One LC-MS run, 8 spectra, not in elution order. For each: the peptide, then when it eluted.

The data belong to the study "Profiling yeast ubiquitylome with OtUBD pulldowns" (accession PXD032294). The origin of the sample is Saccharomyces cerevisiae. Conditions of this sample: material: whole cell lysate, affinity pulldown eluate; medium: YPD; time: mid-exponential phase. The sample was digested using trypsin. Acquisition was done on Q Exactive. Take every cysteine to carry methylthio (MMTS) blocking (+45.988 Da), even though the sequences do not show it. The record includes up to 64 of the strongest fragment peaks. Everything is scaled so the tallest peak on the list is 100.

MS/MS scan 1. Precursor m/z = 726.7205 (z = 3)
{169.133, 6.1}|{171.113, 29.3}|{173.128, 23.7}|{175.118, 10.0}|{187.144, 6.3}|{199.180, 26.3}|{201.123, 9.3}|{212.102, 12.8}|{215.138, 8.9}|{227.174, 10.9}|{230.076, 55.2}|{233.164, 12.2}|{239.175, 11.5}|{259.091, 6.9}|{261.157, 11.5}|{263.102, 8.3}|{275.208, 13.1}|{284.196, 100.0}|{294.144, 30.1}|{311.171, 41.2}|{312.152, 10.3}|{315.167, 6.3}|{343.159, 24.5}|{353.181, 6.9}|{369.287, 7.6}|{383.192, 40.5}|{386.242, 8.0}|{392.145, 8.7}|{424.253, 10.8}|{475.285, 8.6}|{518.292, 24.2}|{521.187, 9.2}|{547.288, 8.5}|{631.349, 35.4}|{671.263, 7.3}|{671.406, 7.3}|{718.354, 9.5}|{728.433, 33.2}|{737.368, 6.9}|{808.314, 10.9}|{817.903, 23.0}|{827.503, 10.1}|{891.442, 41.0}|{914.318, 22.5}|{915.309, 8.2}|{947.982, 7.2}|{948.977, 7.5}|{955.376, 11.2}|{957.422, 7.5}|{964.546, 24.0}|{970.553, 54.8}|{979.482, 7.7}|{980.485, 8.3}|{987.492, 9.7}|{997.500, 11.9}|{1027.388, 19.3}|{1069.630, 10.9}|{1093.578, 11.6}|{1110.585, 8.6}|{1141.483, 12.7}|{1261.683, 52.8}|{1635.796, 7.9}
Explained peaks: {"284.196": "b3+", "1261.683": "y12+", "891.442": "y16++", "631.349": "y12++", "728.433": "y7+", "171.113": "b2+", "964.546": "y9+", "817.903": "y15++", "275.208": "y2+", "1093.578": "y10+", "827.503": "y8+", "521.187": "FDEE internal", "392.145": "FDE internal", "475.285": "y4+", "386.242": "y3-H2O+", "671.406": "y6+", "947.982": "y17++"}
Leading candidate: LGLIFDEEPAEHVGPVAEKK
Confidence: 99%
RT: 111.0 min

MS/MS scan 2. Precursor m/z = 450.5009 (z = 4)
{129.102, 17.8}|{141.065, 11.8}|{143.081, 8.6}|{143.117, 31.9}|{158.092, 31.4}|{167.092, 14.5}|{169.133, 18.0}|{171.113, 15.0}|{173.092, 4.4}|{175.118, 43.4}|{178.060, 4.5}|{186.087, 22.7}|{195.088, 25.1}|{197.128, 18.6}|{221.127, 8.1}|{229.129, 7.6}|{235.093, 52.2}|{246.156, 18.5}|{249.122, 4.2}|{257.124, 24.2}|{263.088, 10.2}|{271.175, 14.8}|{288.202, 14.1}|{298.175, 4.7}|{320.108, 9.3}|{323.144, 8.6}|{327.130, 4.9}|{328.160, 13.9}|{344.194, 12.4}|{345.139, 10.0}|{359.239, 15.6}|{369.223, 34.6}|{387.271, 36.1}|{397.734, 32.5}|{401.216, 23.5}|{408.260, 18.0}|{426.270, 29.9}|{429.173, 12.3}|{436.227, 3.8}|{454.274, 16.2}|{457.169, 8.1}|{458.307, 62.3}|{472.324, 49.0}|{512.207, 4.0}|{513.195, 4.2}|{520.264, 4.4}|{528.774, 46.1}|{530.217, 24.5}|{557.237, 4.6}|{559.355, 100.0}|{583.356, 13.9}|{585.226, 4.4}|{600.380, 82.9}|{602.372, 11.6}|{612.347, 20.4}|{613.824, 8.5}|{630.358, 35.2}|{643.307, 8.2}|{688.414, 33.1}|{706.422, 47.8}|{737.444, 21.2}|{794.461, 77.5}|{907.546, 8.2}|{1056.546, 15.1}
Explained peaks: {"600.380": "y5+", "794.461": "y7+", "235.093": "IC-CO internal", "472.324": "y4+", "528.774": "y9++", "175.118": "y1+", "630.358": "b6+", "369.223": "y6++", "397.734": "y7++", "143.117": "GI-CO internal", "158.092": "y1-NH3+", "426.270": "b4+", "195.088": "GH internal", "401.216": "PVFG internal", "737.444": "y6+", "612.347": "b6-H2O+", "197.128": "PV internal", "246.156": "y2+", "169.133": "PV-CO internal", "408.260": "b4-H2O+", "454.274": "y8++", "359.239": "y3+", "1056.546": "y9+", "171.113": "GI internal", "167.092": "GH-CO internal", "583.356": "y5-NH3+", "344.194": "PVF internal", "263.088": "IC internal", "320.108": "GIC internal", "323.144": "GHQ internal", "613.824": "y11++", "907.546": "y8+", "457.169": "CLGH internal", "229.129": "y2-NH3+", "298.175": "TPV internal", "520.264": "y9-NH3++", "436.227": "LGHQ internal"}
Leading candidate: KTPVFGICLGHQLIAR
Confidence: 99%
RT: 131.8 min

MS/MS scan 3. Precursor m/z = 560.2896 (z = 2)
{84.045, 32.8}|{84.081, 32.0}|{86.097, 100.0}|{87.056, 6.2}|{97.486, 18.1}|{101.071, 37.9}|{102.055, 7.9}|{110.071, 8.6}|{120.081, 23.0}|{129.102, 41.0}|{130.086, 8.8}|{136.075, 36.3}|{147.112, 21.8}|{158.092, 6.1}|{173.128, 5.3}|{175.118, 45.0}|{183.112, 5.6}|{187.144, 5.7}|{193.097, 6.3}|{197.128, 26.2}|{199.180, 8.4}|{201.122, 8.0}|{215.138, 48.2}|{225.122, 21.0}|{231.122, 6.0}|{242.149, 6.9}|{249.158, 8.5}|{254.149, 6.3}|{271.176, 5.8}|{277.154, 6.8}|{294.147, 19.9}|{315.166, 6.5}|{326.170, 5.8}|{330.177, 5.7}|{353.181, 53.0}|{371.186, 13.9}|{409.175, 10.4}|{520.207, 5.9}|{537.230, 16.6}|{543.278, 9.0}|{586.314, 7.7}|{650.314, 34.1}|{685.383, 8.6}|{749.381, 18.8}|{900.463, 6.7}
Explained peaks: {"86.097": "immonium L/I", "353.181": "b3-H2O+", "215.138": "a2+", "129.102": "y1-H2O+", "101.071": "immonium Q", "650.314": "y5+", "84.045": "immonium E-H2O", "84.081": "immonium K-NH3", "147.112": "y1+", "225.122": "b2-H2O+", "294.147": "y2+", "749.381": "y6+", "537.230": "y4+", "371.186": "b3+", "409.175": "y3+", "130.086": "y1-NH3+", "685.383": "y6-CH4SO+", "102.055": "a1+", "586.314": "y5-CH4SO+", "242.149": "LQ internal", "520.207": "y4-NH3+"}
Leading candidate: ELQVLQDM(ox)K
Confidence: 99%
RT: 64.8 min

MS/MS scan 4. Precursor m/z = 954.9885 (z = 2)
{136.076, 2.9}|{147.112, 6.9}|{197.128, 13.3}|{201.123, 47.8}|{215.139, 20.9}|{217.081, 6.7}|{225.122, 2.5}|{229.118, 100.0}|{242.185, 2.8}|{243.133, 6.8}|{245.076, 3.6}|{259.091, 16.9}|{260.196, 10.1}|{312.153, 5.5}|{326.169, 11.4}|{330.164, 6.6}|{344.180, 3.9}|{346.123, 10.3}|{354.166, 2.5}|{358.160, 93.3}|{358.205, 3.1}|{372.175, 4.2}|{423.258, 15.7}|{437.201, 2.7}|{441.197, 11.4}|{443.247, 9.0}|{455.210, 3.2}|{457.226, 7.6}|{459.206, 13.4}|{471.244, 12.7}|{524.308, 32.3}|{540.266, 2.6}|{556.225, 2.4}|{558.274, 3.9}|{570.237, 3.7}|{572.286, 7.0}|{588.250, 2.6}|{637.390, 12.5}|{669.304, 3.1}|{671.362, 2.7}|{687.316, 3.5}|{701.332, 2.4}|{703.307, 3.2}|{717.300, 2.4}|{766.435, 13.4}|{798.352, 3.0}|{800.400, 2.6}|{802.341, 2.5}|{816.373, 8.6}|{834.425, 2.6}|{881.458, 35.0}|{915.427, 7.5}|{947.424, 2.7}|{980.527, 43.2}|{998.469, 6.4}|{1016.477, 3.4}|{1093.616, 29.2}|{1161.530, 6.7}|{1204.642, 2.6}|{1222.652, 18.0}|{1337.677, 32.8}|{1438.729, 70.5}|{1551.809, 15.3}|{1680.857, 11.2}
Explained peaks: {"229.118": "b2+", "358.160": "b3+", "1438.729": "y12+", "201.123": "a2+", "980.527": "y8+", "881.458": "y7+", "1337.677": "y11+", "524.308": "y4+", "1093.616": "y9+", "215.139": "IT internal", "1222.652": "y10+", "259.091": "EE internal", "423.258": "y3+", "1551.809": "y13+", "459.206": "EITD internal", "766.435": "y6+", "197.128": "IT-H2O internal", "471.244": "b4+", "637.390": "y5+", "326.169": "EIT-H2O internal", "1680.857": "y14+", "346.123": "TDE internal", "260.196": "y2+", "443.247": "a4+", "457.226": "DEIV internal", "572.286": "b5+", "147.112": "y1+", "243.133": "EI internal", "217.081": "TD internal", "330.164": "a3+", "372.175": "EEI internal", "344.180": "EIT internal", "245.076": "DE internal", "687.316": "b6+", "669.304": "b6-H2O+", "798.352": "b7-H2O+", "136.076": "immonium Y", "242.185": "y2-H2O+", "1204.642": "y10-H2O+", "354.166": "EEI-H2O internal", "225.122": "EI-H2O internal"}
Leading candidate: VEEITDEIVDELTYLK
Confidence: 99%
RT: 160.5 min

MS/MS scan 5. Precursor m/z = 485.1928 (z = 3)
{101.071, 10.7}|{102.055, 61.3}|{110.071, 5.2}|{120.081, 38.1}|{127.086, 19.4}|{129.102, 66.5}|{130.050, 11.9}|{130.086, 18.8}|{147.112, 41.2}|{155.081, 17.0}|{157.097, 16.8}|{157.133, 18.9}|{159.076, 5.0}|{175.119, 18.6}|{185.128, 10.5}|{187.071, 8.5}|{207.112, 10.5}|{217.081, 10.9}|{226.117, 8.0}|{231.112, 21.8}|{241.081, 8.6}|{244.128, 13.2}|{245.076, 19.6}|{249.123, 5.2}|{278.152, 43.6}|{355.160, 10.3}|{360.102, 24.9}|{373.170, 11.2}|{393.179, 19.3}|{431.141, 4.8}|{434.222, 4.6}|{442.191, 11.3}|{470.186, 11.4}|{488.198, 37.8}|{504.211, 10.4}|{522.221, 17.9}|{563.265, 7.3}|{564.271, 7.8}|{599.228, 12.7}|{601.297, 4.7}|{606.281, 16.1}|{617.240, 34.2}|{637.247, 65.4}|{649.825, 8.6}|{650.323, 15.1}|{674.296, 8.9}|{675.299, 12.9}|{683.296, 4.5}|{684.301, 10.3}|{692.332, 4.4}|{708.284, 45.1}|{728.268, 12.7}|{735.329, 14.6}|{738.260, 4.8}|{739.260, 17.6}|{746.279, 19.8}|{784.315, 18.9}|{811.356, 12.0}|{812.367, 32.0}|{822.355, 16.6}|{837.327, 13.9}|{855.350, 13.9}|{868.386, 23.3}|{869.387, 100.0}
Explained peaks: {"129.102": "y1-H2O+", "637.247": "y5+", "102.055": "immonium E", "708.284": "y6+", "278.152": "y2+", "147.112": "y1+", "488.198": "b4+", "617.240": "b5+", "360.102": "DED internal", "746.279": "b6+", "393.179": "y3+", "130.086": "y1-NH3+", "522.221": "y4+", "837.327": "y7+", "244.128": "b2+", "599.228": "b5-H2O+", "728.268": "b6-H2O+", "470.186": "b4-H2O+", "373.170": "b3+", "504.211": "y4-H2O+", "355.160": "b3-H2O+", "226.117": "b2-H2O+", "431.141": "ADED internal"}
Leading candidate: KDEDEEADEDMK
Confidence: 99%
RT: 27.8 min

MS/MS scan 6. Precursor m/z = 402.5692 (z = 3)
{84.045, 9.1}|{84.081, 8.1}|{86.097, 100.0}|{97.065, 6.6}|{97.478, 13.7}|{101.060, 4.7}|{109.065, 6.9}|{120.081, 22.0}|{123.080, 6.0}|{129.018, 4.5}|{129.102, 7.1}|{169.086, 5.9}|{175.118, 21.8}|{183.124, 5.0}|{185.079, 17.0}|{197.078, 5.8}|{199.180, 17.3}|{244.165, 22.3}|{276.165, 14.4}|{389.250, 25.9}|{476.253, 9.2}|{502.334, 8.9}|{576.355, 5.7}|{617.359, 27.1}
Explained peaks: {"86.097": "immonium L/I", "617.359": "y5+", "389.250": "y3+", "175.118": "y1+", "276.165": "y2+", "476.253": "b4+", "502.334": "y4+", "84.081": "immonium K-NH3"}
Leading candidate: KM(ox)SLIDLLTR
Confidence: 99%
RT: 121.5 min

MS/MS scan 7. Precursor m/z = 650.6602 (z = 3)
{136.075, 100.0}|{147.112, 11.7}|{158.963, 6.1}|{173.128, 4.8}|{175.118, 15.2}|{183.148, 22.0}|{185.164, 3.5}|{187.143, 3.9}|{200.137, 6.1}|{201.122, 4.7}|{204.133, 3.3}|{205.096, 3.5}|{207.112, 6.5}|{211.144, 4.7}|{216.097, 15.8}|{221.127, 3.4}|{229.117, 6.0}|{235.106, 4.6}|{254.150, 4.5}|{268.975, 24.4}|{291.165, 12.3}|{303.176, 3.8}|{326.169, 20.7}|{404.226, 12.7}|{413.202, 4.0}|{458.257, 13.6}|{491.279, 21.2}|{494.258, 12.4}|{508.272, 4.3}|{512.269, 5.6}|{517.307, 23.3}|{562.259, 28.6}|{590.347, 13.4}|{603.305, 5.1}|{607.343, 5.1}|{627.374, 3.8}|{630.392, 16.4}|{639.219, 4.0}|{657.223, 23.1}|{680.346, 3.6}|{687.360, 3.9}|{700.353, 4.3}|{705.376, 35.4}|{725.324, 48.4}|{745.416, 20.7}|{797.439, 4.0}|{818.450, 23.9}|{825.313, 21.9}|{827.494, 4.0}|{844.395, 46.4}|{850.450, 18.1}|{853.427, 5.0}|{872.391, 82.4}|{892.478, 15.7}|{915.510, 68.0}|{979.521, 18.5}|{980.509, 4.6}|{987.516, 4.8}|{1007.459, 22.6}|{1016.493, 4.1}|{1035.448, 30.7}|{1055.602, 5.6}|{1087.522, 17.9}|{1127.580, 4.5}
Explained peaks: {"136.075": "immonium Y", "872.391": "b6+", "915.510": "y9+", "725.324": "b5+", "844.395": "a6+", "705.376": "y7+", "1035.448": "b7+", "562.259": "b4+", "818.450": "y8+", "1007.459": "a7+", "183.148": "PL-CO internal", "491.279": "y5+", "326.169": "PLD internal", "458.257": "y9++", "590.347": "y6+", "291.165": "y3+", "147.112": "y1+", "229.117": "LD internal", "512.269": "PLDVS internal", "173.128": "SI-CO internal", "211.144": "PL internal", "201.122": "SI internal", "687.360": "y7-H2O+", "204.133": "y2+"}
Leading candidate: REFEYFYPLDVSISGK
Confidence: 99%
RT: 143.0 min

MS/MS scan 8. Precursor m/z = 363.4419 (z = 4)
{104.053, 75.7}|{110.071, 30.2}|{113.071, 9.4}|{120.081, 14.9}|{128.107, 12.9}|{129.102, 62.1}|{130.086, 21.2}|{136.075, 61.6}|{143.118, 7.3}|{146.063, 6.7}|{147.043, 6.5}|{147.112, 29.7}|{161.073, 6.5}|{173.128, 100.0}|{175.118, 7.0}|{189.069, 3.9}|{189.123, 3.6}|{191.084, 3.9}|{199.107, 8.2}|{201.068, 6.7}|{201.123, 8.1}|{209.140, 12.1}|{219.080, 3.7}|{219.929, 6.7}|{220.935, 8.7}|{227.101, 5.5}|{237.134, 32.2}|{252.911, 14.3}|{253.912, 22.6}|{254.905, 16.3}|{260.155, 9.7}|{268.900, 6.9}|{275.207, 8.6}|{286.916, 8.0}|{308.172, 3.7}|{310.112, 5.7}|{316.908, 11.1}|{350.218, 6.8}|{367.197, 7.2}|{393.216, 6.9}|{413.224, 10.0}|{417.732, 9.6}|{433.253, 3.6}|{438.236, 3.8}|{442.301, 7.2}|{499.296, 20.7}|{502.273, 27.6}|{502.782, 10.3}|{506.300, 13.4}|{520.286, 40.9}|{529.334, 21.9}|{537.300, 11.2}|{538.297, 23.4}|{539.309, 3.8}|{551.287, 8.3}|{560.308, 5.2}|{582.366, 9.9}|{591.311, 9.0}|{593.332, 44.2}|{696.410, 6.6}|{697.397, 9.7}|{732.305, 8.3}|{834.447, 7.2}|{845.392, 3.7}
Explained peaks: {"173.128": "a2+", "104.053": "immonium M", "129.102": "y1-H2O+", "110.071": "immonium H", "147.112": "y1+", "130.086": "y1-NH3+", "502.782": "y9++", "582.366": "y5+", "697.397": "y6+", "417.732": "y7++", "275.207": "y2+", "551.287": "y10-H2O++", "201.123": "b2+", "310.112": "HDG internal", "308.172": "GIH internal"}
Leading candidate: SIMDGIHDGHIKK
Confidence: 99%
RT: 54.2 min